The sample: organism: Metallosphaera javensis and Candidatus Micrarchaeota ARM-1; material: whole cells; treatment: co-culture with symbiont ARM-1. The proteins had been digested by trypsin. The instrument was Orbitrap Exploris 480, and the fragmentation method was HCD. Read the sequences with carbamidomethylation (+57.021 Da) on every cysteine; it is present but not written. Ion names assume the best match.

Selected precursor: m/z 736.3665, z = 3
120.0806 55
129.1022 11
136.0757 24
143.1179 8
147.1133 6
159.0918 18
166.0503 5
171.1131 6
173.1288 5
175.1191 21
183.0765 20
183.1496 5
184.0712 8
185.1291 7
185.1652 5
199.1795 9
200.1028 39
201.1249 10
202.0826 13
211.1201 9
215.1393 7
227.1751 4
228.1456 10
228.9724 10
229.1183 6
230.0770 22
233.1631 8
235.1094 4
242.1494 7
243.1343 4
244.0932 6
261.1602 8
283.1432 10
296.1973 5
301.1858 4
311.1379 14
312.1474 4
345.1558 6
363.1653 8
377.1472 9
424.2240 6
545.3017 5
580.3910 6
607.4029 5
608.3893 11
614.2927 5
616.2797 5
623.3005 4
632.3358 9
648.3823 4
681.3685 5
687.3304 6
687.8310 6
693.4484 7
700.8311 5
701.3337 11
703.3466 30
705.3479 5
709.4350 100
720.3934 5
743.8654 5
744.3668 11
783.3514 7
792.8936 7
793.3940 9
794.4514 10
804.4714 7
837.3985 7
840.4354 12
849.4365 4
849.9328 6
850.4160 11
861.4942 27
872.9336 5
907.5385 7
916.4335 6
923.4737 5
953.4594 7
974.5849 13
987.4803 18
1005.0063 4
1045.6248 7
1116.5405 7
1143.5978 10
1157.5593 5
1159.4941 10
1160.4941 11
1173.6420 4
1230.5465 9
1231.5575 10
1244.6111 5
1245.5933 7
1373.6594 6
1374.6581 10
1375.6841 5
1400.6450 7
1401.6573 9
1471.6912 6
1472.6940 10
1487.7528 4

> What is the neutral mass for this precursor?
2206.078 Da; that is (m/z − 1.00728) times 3.

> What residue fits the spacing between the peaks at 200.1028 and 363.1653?
gap=163.0625; residue=tyrosine (Y); residue mass=163.0633

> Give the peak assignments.
| m/z | ion |
|---|---|
| 175.1191 | y1+ |
| 703.3466 | y5+ |
| 850.4160 | y6+ |
| 987.4803 | y7+ |
| 1159.4941 | y9+ |
| 1230.5465 | y10+ |
| 1400.6450 | y12+ |
| 700.8311 | y12++ |
| 1471.6912 | y13+ |
| 792.8936 | y14++ |
| 849.4365 | y15++ |
| 200.1028 | b2+ |
| 363.1653 | b3+ |
| 840.4354 | y15-H2O++ |
| 183.0765 | b2-NH3+ |
| 345.1558 | b3-H2O+ |
| 1487.7528 | b14-NH3+ |
| 743.8654 | b14-H2O++ |
| 744.3668 | b14-NH3++ |
| 849.9328 | b16-NH3++ |
| 242.1494 | int LAG |
| 244.0932 | int AGD |
| 424.2240 | int YFI |
| 120.0806 | imm F |
| 136.0757 | imm Y |
| 159.0918 | imm W |
| 793.3940 | y14++ isotope |
| 1160.4941 | y9+ isotope |
| 1231.5575 | y10+ isotope |
| 1401.6573 | y12+ isotope |
| 1472.6940 | y13+ isotope |

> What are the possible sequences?
AQYFILAGLAGDHFPNWMR, 99%

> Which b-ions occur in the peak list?
b2 and b3.

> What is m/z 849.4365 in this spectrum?
The ion y15++ accounts for m/z 849.4365: the last 15 residues (ILAGLAGDHFPNWMR), charge 2+.

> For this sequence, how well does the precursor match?
Theoretical m/z = 736.3667, thus error = -0.2 ppm.

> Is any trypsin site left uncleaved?
There are none.